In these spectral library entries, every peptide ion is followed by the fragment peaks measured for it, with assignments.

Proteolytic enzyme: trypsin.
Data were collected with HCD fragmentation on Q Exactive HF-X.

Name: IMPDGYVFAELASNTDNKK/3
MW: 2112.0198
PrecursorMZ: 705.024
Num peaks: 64
120.082 18 immonium F
129.104 11 y1-H2O
143.120 9
147.115 12 y1
169.136 83
172.109 11
182.095 15
183.151 16
199.183 14
200.105 36
211.147 16
213.090 12
217.140 100 a2
235.122 42
245.135 21 b2
270.112 12 int PDG
281.164 17
282.149 12
299.175 48
306.160 15
310.180 15
342.207 23
405.181 16
433.177 23 int PDGY
439.264 52
444.177 20
477.271 9
504.249 10
527.272 12
532.246 19 int PDGYV
538.811 9
557.262 14
623.647 27 y17^3+
626.345 13
642.859 10
679.316 13 int PDGYVF
691.386 76
719.412 29
739.430 21
744.413 15
767.406 16
805.442 9
806.409 25 y7
828.926 11 y15^2+
852.521 12
855.515 18
866.474 9
877.446 26 y8
879.395 16
886.441 11 y16^2+
910.512 78
923.493 9
924.498 16
934.967 42 y17^2+
958.533 25
960.047 11
990.533 13 y9
1076.611 60
1119.574 11 y10
1147.649 23
1186.653 9
1190.615 14 y11
1337.688 18 y12
1381.766 22
How sure: 99%